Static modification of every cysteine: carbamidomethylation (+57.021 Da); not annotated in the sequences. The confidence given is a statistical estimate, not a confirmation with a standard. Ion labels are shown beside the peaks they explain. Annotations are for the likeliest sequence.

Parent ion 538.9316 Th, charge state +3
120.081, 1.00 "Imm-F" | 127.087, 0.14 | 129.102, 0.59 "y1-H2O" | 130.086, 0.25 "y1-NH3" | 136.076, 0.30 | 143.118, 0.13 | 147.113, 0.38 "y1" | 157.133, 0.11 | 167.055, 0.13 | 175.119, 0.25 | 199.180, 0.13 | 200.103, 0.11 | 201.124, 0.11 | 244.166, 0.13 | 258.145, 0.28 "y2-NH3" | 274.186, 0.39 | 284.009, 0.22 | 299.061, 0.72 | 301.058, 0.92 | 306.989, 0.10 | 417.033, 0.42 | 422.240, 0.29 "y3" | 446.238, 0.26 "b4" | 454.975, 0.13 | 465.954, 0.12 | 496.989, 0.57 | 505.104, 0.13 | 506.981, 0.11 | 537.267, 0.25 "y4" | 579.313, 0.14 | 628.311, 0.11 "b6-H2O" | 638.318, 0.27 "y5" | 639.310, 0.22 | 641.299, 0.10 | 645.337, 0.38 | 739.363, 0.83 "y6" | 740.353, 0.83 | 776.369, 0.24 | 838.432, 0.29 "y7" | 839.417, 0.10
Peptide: FGIQAQ[Deamidated]MVTTDFQK, 80%; alternatively FGIQAQMVTTDFQK via the M+1 peak, 10%; alternatively FGIQ[Deamidated]AQMVTTDFQK, 5%
From protein: Proteasome subunit beta type-3 (PSMB3, P49720); Residues: 28-41; Measured neutral mass: 1613.773 Da

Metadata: The sample was sourced from Homo sapiens. The proteins underwent trypsin digestion. These are HCD spectra.